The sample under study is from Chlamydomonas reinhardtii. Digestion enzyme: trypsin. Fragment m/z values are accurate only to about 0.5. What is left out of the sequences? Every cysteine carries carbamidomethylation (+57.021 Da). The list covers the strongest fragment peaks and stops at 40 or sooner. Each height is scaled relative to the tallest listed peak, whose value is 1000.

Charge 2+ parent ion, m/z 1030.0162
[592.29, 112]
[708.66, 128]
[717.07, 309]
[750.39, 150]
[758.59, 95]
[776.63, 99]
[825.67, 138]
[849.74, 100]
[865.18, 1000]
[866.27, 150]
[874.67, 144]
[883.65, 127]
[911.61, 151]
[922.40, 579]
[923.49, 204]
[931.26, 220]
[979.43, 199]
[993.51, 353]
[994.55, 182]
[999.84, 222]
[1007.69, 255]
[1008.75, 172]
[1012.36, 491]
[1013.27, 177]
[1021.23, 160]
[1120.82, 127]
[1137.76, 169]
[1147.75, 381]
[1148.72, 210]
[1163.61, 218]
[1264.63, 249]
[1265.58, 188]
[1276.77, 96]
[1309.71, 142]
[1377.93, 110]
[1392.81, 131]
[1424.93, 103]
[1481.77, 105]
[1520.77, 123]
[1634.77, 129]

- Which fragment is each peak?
  y6 = 592.29, y8 = 750.39, y10 = 922.40, y11 = 993.51, y13 = 1163.61, y14 = 1264.63, y15 = 1392.81, y17 = 1520.77, y18 = 1634.77, y19(2+) = 874.67, y20(2+) = 931.26, b12 = 1137.76, b14 = 1309.71, precursor-H2O(2+) = 1021.23, y10 M+1 = 923.49, y11 M+1 = 994.55, y14 M+1 = 1265.58

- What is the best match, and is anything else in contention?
  - VVLLNGAQTGLAGDSASGGDTR, high